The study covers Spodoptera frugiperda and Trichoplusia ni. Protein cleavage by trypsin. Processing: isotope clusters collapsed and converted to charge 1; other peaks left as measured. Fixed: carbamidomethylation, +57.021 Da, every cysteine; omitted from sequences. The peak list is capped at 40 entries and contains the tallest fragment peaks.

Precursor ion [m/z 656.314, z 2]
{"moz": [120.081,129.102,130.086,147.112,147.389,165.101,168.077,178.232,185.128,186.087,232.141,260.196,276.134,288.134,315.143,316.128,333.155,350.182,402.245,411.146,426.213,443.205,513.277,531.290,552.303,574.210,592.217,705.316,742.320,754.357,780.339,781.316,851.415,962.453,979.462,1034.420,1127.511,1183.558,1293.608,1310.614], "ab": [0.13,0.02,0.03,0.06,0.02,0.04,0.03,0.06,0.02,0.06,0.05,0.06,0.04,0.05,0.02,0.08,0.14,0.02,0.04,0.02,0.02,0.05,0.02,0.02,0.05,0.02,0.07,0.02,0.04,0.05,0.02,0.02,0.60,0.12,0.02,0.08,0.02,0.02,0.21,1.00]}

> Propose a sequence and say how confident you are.
#1 QGFQPSDYELK, confident

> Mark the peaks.
mz,ion
851.415,y7
333.155,b3
120.081,imm(F)
962.453,y8-NH3
316.128,b3-NH3
1034.420,b9-H2O
147.112,y1
186.087,b2
260.196,y2
443.205,b4-H2O
754.357,y6
552.303,y4
742.320,b7-H2O
276.134,int. FQ
130.086,y1-NH3
168.077,b2-H2O
1183.558,y10
979.462,y8
426.213,y7²⁺
315.143,b3-H2O
129.102,y1-H2O

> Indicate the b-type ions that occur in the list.
b2 and b3.

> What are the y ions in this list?
y1, y2, y4, y6, y7, y8 and y10.

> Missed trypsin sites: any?
None.

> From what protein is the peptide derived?
Tether containing UBX domain for GLUT4 isoform X1 (LOC113495775, A0A7E5VQQ9, Trichoplusia ni), residues 36 to 46.